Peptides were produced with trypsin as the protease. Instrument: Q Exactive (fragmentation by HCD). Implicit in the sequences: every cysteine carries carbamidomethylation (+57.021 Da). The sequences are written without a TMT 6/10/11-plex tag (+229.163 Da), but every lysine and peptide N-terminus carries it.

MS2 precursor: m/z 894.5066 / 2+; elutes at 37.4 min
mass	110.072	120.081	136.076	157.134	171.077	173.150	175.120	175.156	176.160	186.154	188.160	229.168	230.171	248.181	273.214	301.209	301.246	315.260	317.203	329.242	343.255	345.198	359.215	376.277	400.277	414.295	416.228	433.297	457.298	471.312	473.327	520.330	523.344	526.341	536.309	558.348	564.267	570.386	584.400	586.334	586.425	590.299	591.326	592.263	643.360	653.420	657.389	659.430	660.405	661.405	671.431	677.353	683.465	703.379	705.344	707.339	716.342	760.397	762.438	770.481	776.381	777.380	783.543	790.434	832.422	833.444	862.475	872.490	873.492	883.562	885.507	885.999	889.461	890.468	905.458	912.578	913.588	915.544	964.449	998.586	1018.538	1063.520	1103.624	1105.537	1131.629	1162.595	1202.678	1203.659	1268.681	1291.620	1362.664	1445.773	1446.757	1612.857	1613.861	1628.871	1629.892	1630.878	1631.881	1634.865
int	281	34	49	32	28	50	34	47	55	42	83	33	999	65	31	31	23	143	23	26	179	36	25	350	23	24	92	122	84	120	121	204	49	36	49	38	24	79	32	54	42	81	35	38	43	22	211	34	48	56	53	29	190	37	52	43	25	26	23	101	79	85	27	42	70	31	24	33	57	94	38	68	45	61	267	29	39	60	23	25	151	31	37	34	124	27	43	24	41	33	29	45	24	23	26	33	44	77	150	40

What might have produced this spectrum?
INEGFDLLHSGK
Est. probability: 0.99

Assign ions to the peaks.
110.072 -> H immonium, 120.081 -> F immonium, 230.171 -> whole tag, 315.260 -> a1, 343.255 -> b1, 376.277 -> y1, 433.297 -> y2, 457.298 -> b2, 520.330 -> y3, 558.348 -> a3, 586.334 -> b3, 643.360 -> b4, 657.389 -> y4, 762.438 -> a5, 770.481 -> y5, 790.434 -> b5, 883.562 -> y6, 885.507 -> precursor-H2O++, 885.999 -> precursor-NH3++, 905.458 -> b6, 998.586 -> y7, 1018.538 -> b7, 1131.629 -> b8, 1202.678 -> y9, 1268.681 -> b9, 1445.773 -> y11

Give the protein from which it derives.
Alcohol dehydrogenase 1A (ADH1A, P07327), residues 356 to 367; it is shared, with other genes numbering 1.

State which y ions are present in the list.
y1, y2, y3, y4, y5, y6, y7, y9 and y11.

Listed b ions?
b1, b2, b3, b4, b5, b6, b7, b8 and b9.